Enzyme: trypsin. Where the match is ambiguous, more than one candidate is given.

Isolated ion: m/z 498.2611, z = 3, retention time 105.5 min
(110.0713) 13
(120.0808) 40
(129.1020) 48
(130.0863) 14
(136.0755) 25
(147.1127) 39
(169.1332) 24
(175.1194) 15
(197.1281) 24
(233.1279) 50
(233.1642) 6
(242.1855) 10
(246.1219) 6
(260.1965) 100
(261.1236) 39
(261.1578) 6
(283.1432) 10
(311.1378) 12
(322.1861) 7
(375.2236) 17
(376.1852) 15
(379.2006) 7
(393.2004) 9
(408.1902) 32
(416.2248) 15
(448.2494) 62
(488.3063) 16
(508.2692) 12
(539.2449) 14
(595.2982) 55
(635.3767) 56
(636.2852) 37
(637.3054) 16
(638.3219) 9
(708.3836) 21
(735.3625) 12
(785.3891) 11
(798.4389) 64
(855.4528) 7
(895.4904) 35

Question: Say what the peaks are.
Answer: 110.0713 is imm(H), 120.0808 is imm(F), 175.1194 is y1, 246.1219 is y3-17^2, 322.1861 is y2, 393.2004 is b7^2, 508.2692 is y3, 595.2982 is y4, 638.3219 is b6, 708.3836 is y5, 785.3891 is b7, 855.4528 is y6

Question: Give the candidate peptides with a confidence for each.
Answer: KAHETAFLSWFR
Assignment confidence: 99%
Probable second peptide in the scan: VPYFIDLK (2+, m/z 497.78): 147.1127 is y1, 197.1281 is b2, 260.1965 is y2, 375.2236 is y3, 488.3063 is y4, 635.3767 is y5, 798.4389 is y6, 895.4904 is y7